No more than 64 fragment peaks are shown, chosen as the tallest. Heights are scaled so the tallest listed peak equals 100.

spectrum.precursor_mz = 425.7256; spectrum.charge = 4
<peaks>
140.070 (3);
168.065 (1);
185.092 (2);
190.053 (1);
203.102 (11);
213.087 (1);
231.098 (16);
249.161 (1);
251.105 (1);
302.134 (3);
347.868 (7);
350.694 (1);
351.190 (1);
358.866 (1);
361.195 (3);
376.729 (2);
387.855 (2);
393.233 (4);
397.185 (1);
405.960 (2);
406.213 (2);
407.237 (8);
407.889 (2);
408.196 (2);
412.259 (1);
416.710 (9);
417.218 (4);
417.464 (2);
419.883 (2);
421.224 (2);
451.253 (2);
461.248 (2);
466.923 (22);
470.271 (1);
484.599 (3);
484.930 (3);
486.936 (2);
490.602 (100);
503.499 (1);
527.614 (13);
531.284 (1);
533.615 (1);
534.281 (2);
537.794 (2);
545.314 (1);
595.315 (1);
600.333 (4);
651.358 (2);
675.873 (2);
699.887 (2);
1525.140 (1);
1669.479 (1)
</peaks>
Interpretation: TEAPLNPKANREKMT
Probability: 98%
Modified residues: none | Formula: C71H122N22O24S | Precursor mass error: +0.6 ppm | Cleavages seen: 7 of 14 | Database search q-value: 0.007
Peak annotations: a2 203.10 | b2-H2O 213.09 | b2 231.10 | y2 251.11 | b3 302.13 | y9+++ 358.87 | y3-H2O 361.20 | y7-NH3++ 416.71 | parent-H2O++++ 421.22 | y12+++ 466.92 | y13+++ 490.60 | b14+++ 527.61 | y14+++ 533.62 | y9++ 537.79 | y11++ 651.36 | y12++ 699.89

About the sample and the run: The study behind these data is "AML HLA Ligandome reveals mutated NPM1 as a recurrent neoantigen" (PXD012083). Derived from Homo sapiens. Sample conditions: material: peripheral blood mononuclear cells; clinical group: acute myeloid leukemia; extract: HLA-bound peptides (immunoprecipitation). The peptides were measured without protease digestion. Ions fragmented via CID.